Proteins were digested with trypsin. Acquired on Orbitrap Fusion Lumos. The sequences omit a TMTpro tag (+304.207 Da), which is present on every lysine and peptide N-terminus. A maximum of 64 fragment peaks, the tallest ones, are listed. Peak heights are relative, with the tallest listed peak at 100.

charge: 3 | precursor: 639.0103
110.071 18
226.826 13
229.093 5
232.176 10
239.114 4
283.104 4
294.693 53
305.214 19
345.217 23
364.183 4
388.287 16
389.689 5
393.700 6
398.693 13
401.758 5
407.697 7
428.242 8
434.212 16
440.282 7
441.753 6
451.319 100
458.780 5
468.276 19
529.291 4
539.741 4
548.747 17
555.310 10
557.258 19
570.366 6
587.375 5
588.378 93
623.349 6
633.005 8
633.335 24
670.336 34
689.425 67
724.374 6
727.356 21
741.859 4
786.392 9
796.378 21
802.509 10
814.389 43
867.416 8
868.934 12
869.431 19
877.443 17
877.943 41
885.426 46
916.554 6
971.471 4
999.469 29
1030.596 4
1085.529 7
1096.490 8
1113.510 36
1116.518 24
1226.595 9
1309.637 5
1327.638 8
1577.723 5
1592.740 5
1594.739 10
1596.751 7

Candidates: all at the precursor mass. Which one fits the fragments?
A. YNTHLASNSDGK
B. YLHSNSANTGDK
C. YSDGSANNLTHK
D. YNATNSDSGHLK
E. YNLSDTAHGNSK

C
Matches (b and y ions) = 3 for A, 3 for B, 22 for C, 3 for D and 3 for E.

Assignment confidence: confident, 99%
Assigned peaks:
mz,ion
451.319,y1 +K
588.378,y2 +H
294.693,y2^2+
689.425,y3 +T
345.217,y3^2+
802.509,y4 +L
401.758,y4^2+
916.554,y5 +N
458.780,y5^2+
1030.596,y6 +N
623.349,y9^2+ +GSA
724.374,y11^2+ +SD
468.276,b1 +Y
555.310,b2 +S
670.336,b3 +D
727.356,b4 +G
814.389,b5 +S
885.426,b6 +A
999.469,b7 +N
1113.510,b8 +N
1226.595,b9 +L
1327.638,b10 +T
570.366,y2-18
796.378,b5-18
867.416,b6-18
1096.490,b8-17
1309.637,b10-18
440.282,a1
786.392,a5
971.471,a7
633.005,prec-18^3+
633.335,prec-17^3+
229.093,NN internal
239.114,TH internal
110.071,imm. H
305.214,tag ion